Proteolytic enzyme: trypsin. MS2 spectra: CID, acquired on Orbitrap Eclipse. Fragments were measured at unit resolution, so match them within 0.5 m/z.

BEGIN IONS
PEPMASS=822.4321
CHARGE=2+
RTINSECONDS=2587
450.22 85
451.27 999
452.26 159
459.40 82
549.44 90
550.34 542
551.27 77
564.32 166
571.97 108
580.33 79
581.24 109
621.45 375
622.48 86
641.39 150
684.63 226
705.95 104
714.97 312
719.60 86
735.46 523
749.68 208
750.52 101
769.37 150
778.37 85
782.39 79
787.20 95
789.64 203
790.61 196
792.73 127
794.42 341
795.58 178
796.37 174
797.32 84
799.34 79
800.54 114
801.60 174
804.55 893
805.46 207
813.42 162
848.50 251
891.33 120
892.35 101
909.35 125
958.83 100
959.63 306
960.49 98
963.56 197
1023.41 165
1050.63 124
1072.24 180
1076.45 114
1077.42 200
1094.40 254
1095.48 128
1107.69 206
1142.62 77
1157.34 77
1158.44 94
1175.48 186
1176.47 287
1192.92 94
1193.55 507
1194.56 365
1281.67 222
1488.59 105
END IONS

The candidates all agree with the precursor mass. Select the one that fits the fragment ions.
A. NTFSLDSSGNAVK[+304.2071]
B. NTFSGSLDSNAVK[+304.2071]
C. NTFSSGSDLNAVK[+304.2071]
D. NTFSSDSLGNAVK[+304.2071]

C
Looking at matched b and y ions, we get 14 for A, 14 for B, 17 for C and 15 for D.

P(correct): 99%
What each peak is: 451.27 y1, 550.34 y2, 735.46 y4, 1193.55 b12, 621.45 y3, 714.97 y11^2, 1176.47 b12-NH3, 1094.40 b11, 848.50 y5, 1281.67 y10, 1107.69 y8, 1077.42 b11-NH3, 963.56 y6, 1175.48 b12-H2O, 1023.41 b10, 813.42 precursor-H2O^2, 452.26 y1 M+1, 641.39 y10^2, 1095.48 b11 M+1, 909.35 b9, 1050.63 y7, 891.33 b9-H2O, 1076.45 b11-H2O, 622.48 y3 M+1, 450.22 b4, 778.37 b8-H2O, 551.27 y2 M+1